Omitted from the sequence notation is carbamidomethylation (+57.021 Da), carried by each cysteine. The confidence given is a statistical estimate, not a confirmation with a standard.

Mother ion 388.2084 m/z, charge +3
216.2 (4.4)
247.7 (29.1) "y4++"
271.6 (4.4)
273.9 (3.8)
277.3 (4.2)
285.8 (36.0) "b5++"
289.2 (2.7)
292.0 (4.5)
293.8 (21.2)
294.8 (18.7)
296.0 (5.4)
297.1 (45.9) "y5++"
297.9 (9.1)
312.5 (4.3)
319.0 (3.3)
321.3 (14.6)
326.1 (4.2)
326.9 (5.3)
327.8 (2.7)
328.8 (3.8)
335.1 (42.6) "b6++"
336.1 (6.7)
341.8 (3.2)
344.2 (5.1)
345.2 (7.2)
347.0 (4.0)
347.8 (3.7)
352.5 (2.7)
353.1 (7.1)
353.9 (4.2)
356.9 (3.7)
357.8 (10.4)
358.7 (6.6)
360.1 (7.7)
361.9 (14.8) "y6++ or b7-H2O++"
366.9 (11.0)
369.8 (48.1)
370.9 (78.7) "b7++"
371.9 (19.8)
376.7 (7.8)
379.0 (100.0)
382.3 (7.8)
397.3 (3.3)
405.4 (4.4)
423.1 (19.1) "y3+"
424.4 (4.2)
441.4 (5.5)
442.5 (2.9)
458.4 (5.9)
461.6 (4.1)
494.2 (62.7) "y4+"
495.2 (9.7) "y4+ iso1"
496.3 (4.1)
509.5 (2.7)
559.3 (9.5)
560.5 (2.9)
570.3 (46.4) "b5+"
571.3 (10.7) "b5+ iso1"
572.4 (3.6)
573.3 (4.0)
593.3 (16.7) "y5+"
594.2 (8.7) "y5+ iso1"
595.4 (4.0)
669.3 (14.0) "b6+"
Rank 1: KLQAEVAEM[Oxidation]K
How sure: firm, 99%
Molecular formula: C49H87N13O17S | Precursor mass error: -2.6 ppm | Explained intensity: 49% | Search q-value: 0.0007 | Protein match: Kinesin-like protein KIF21B (Kif21b, Q9QXL1) | Residues: 748-757 | Protein's organism: Mus musculus | Precursor neutral mass: 1161.603 Da

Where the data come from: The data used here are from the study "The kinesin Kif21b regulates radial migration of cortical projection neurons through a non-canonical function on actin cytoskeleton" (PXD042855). Taxon: Mus musculus. Protein digestion was performed with trypsin. Setup: Orbitrap Exploris 480, CID. Fragment m/z values are accurate only to about 0.5.